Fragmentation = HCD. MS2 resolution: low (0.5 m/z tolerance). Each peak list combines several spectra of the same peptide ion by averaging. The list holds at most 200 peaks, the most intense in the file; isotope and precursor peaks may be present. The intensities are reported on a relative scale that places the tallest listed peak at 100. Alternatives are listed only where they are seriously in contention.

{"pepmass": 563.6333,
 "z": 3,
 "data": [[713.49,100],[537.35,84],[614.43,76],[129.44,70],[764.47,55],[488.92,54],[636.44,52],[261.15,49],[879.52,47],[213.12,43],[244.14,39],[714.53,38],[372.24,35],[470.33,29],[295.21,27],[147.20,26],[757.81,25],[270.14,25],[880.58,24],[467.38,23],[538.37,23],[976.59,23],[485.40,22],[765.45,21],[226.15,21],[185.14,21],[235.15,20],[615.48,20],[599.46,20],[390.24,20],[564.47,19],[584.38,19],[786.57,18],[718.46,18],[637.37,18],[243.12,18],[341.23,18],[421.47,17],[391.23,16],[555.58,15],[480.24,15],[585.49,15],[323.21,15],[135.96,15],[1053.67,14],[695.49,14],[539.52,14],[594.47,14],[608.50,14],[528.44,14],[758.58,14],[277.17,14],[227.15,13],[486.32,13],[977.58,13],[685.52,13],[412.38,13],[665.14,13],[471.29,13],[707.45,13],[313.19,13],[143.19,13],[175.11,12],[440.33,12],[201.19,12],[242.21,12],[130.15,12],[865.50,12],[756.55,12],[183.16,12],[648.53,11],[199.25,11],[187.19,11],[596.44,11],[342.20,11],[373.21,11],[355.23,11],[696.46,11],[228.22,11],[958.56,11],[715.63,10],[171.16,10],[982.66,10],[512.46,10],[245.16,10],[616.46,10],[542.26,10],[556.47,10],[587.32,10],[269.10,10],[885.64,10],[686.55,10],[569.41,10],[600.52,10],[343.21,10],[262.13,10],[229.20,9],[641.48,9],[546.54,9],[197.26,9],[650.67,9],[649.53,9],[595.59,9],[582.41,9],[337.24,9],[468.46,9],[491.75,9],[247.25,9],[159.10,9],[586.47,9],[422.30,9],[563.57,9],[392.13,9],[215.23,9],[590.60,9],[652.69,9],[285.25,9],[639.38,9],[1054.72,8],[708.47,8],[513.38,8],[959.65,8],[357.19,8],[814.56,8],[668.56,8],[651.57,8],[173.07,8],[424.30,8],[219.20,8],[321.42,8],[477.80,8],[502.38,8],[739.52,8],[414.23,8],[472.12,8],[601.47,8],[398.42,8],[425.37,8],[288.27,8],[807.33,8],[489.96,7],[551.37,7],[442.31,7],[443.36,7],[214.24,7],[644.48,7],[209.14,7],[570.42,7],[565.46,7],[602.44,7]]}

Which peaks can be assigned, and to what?
y1 147.20, y2 261.15, y3 390.24, y4 537.35, y5 636.44, y6 707.45, y7 764.47, y8 879.52, y8^2+ 440.33, y9 976.59, y9^2+ 488.92, b3 244.14, b4 372.24, b5 485.40, b6 614.43, b7 713.49, b10 982.66, b11 1053.67, b3-H2O 226.15, b4-NH3 355.23, b5-H2O 467.38, b6-H2O 596.44, b7-H2O 695.49, b5-H2O M+1 468.46, b6 M+1 615.48, y5 M+1 637.37, b7 M+1 714.53, y7 M+1 765.45, y8 M+1 880.58, y9 M+1 977.58, b11 M+1 1054.72

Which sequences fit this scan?
SGVKLEVPDGAVFENK
Est. probability: 0.99

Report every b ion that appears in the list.
b3, b4, b5, b6, b7, b10 and b11.